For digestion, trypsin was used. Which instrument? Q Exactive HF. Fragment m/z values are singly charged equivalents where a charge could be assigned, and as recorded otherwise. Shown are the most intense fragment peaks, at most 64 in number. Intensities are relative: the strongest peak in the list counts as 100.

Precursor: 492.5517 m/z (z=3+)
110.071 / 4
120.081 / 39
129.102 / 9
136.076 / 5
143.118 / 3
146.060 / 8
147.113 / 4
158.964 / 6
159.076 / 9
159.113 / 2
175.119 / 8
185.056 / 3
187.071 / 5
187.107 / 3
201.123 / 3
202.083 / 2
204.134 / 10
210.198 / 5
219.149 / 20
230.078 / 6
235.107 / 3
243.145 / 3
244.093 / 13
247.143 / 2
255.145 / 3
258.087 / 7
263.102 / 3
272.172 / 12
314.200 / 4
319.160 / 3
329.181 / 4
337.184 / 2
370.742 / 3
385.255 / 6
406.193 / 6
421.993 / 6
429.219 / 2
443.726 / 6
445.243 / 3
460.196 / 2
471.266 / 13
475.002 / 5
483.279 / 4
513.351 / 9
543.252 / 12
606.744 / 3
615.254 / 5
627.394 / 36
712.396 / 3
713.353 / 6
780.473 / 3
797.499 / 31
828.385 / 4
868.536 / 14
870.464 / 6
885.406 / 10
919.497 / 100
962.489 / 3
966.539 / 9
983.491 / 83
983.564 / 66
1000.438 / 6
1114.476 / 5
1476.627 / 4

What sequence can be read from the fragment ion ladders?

The precursor at m/z 492.5517, charge 3+, has a neutral mass of 1474.633 Da.

Start at 19.018 (water plus a proton) and follow the y series from the C-terminus:
y1 147.113: +128.095 = K
y2 204.134: +57.021 = G
y3 319.160: +115.026 = D
y4 406.193: +87.033 = S
y5 543.252: +137.059 = H
y7 713.353: +170.101 = maybe A + V, or G + L/I; order not shown
y8 828.385: +115.032 = D
y9 885.406: +57.021 = G
y10 1000.438: +115.032 = D
y11 1114.476: +114.038 = N
Delta (MH+ - last y): 361.16 = a stretch of undetermined residues

Partial sequence: <gap 361.16>NDGD<gap 170.101>HSDGK.

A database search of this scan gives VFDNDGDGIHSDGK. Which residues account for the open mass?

361.16 Da is VFD, whose residues add up to 361.164.
170.101 Da is GI, whose residues add up to 170.106.
Calculated mass 1474.632 Da; observed 1474.633 Da.

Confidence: 0.99
Matched peaks:
Imm-H: 110.071
Imm-F: 120.081
y(1)-H2O: 129.102
y(1): 147.113
y(2)-NH3: 187.107
y(2): 204.134
a(2): 219.149
int GDG: 230.078
b(2): 247.143
y(3): 319.160
y(4): 406.193
y(5): 543.252
y(12)-NH3²⁺: 606.744
y(12)²⁺: 615.254
y(7): 713.353
y(8): 828.385
y(9): 885.406
y(10): 1000.438
y(11): 1114.476